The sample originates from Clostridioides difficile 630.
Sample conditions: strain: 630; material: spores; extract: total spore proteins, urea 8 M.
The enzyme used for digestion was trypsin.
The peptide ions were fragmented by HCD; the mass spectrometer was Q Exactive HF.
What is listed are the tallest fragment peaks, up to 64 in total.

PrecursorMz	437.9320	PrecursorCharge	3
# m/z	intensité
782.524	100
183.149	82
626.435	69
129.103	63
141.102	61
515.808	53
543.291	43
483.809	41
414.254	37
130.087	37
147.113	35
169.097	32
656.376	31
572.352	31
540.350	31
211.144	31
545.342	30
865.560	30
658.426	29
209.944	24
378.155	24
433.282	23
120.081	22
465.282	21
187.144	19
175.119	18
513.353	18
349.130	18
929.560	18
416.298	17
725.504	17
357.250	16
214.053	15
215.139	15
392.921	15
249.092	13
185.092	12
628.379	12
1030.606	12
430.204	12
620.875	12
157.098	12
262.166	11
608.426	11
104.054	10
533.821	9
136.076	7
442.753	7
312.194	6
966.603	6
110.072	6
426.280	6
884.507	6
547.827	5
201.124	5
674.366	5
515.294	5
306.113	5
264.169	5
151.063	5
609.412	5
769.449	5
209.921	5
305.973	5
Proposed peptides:
1. APLTM[Oxidation]GVLRPLK - almost certain, 99%
Monoisotopic mass: 1310.7744 Da; Error: -0.2 ppm; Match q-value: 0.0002; Precursor neutral mass: 1310.774 Da
Fragment assignments: 147.11 (y1+ +K), 357.25 (y3+ +PL), 513.35 (y4+ +R), 626.44 (y5+ +L), 725.50 (y6+ +V), 782.52 (y7+ +G), 929.56 (y8+ +M[Oxidation]), 465.28 (y8++), 1030.61 (y9+ +T), 515.81 (y9++), 572.35 (y10++ +L), 620.88 (y11++ +P), 414.25 (y11+++), 169.10 (b2+ +AP), 129.10 (y1-H2O+), 130.09 (y1-NH3+), 609.41 (y5-NH3+), 865.56 (y8-CH4SO+), 433.28 (y8-CH4SO++), 483.81 (y9-CH4SO++), 540.35 (y10-CH4SO++), 264.17 (b3-H2O+), 141.10 (a2+), 306.11 (internal TM[Oxidation]G), 312.19 (internal PLT), 426.28 (internal GVLR), 104.05 (imm(M))